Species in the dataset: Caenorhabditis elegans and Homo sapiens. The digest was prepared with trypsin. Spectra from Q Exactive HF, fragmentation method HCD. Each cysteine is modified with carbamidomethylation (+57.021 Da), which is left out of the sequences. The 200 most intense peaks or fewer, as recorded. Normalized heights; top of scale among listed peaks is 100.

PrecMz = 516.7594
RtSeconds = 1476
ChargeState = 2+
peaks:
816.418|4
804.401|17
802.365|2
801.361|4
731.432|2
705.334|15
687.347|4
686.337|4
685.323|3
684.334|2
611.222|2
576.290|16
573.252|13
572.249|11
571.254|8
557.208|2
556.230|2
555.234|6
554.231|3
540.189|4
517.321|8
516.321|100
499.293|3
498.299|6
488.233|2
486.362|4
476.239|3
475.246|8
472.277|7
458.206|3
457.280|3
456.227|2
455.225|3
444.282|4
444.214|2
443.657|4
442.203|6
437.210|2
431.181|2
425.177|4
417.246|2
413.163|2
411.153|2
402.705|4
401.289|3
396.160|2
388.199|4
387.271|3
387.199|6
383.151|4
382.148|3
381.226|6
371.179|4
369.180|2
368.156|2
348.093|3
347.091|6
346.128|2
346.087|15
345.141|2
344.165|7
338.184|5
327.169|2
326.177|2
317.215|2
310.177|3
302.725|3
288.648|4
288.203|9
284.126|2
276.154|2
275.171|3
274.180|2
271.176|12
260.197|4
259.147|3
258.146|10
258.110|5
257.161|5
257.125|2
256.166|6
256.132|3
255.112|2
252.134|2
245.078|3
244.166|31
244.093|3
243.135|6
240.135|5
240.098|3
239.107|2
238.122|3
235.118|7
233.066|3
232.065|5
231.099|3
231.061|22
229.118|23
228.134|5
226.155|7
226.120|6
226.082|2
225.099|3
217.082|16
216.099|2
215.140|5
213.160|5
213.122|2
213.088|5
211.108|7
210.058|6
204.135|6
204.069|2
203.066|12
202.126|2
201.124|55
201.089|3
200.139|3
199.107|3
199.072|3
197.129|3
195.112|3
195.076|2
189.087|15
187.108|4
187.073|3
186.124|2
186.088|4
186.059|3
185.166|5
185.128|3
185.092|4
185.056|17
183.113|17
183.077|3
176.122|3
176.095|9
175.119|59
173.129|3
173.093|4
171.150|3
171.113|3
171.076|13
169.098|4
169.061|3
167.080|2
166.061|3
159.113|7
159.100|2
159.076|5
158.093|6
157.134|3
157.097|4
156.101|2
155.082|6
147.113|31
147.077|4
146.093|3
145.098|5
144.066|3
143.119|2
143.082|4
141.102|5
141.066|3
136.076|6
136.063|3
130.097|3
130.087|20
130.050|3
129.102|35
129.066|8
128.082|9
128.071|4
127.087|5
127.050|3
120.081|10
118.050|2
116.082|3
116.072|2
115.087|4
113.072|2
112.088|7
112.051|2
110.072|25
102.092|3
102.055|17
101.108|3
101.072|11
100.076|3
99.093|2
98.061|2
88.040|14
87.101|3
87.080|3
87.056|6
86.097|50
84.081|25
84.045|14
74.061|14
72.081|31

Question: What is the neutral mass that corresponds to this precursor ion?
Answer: Multiplying (m/z − 1.00728) by 2 gives a neutral mass of 1031.504 Da.

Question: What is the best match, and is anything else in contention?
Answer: EVVETHYR
Estimated confidence: very strong
Close rivals: none

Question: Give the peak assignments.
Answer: 175.119 -> y1 +R; 338.184 -> y2 +Y; 475.246 -> y3 +H; 576.290 -> y4 +T; 288.648 -> y4^2+; 705.334 -> y5 +E; 804.401 -> y6 +V; 402.705 -> y6^2+; 229.118 -> b2 +EV; 158.093 -> y1-NH3; 344.165 -> y5-H2O^2+; 211.108 -> b2-H2O; 310.177 -> b3-H2O; 102.055 -> a1; 201.124 -> a2; 368.156 -> internal-ETH; 72.081 -> imm. V; 74.061 -> imm. T; 84.045 -> imm. E-H2O; 110.072 -> imm. H; 112.088 -> imm. R-NH3; 136.076 -> imm. Y; 176.122 -> y1 13C; 202.126 -> a2 13C

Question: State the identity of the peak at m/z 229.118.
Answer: m/z 229.118 = b2; the first 2 residues (EV), charge 1+.

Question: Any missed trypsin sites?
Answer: No site was missed.

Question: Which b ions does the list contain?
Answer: b2.

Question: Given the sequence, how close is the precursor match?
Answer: Referenced to the computed m/z of 516.7591, the error is +0.6 ppm.